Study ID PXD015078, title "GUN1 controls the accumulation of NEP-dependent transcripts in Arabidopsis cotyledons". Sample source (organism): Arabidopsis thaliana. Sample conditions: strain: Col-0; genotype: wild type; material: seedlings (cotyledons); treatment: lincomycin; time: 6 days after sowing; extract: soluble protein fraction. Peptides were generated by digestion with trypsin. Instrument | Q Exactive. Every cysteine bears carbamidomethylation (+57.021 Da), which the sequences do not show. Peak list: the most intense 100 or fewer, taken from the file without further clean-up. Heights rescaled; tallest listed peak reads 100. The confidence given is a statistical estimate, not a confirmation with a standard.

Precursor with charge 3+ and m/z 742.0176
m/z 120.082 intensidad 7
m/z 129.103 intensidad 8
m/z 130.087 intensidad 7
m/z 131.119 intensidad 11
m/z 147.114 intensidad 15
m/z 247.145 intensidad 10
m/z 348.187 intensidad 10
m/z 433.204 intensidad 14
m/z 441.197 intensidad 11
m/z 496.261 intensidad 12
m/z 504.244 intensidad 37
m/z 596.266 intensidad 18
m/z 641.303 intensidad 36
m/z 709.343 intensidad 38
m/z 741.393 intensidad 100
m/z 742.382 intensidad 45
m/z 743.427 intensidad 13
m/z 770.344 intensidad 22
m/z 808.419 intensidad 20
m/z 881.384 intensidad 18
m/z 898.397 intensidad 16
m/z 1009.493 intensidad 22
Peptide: ICANHLVGSGMSVQEHAGNDK, probability 0.99
Modified residues: only the fixed ones | Chemical formula: C90H146N30O32S2 | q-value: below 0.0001 | Residues the ladder does not order: I1-H5, G8-G10, M11-V13, G18-D20
Identified fragments: y1-H2O at 129.103, y1-NH3 at 130.087, y1 at 147.114, y4 at 433.204, b4-H2O at 441.197, y5 at 504.244, b5 at 596.266, y6 at 641.303, b6 at 709.343, y7 at 770.344, b7 at 808.419, y8-NH3 at 881.384, y8 at 898.397, b10 at 1009.493